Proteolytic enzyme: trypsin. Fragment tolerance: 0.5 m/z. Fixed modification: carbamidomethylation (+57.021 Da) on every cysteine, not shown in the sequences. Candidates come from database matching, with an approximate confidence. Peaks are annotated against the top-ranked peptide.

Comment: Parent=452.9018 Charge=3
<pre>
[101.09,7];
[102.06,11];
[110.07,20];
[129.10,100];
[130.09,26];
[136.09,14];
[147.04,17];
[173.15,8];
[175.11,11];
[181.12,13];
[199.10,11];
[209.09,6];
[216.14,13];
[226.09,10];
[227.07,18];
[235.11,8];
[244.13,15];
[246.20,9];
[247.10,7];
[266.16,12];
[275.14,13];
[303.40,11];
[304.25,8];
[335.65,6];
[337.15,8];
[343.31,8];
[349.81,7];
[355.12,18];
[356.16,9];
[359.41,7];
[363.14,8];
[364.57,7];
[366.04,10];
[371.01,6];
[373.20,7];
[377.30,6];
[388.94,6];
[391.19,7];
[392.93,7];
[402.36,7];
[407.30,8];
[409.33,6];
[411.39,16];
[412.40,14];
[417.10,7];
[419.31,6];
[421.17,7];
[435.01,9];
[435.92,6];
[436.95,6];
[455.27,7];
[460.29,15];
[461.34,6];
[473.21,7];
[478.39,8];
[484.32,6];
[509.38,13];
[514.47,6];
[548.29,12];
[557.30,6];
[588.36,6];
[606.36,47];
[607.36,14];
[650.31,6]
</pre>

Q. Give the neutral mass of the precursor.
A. The value is 1355.684 Da, the product of (m/z − 1.00728) and 3.

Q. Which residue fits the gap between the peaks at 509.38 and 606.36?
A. Taking the difference yields 96.98, in agreement with proline (P), residue mass 97.05.

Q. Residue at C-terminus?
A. Lysine, i.e. K.

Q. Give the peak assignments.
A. {"147.04": "y1", "275.14": "y2", "509.38": "y4", "606.36": "y5", "411.39": "y7 2+", "373.20": "b3", "473.21": "b8 2+", "129.10": "y1-H2O", "227.07": "b2-H2O", "355.12": "b3-H2O", "102.06": "a1", "110.07": "immonium H", "136.09": "immonium Y", "607.36": "y5 M+1"}

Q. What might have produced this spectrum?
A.
1. EDQYSKPPHKK [confident]

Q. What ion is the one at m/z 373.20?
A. The peak at m/z 373.20 is assigned to b3, which represents the first 3 residues (EDQ), charge 1+.

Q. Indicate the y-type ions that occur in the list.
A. y1, y2, y4, y5 and y7.

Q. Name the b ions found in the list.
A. b3 and b8.